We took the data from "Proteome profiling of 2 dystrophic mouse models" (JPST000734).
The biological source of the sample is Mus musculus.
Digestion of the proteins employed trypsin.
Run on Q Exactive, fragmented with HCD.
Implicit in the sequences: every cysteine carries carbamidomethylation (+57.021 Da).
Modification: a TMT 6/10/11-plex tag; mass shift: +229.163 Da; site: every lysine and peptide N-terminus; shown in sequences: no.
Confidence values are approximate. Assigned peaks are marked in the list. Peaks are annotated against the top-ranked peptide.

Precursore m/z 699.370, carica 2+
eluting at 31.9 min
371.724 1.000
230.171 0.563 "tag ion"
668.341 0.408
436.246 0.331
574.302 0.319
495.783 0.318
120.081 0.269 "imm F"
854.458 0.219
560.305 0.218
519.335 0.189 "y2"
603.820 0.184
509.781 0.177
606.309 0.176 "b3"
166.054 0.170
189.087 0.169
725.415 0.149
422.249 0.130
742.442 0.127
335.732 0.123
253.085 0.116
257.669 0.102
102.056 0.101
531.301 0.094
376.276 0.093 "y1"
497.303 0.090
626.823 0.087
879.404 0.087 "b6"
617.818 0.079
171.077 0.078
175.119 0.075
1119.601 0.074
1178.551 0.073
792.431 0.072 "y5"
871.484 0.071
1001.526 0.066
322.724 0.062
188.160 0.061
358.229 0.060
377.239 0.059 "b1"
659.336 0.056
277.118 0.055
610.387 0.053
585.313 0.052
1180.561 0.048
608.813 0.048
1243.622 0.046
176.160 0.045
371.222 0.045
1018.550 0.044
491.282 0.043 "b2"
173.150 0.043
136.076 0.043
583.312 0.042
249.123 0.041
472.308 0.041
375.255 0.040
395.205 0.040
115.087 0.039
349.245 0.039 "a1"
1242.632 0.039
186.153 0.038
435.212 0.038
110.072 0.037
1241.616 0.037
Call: FNDGTDE[Methyl]K
Match confidence: 0.40
Runners-up: none close
Measured neutral mass: 1396.725 Da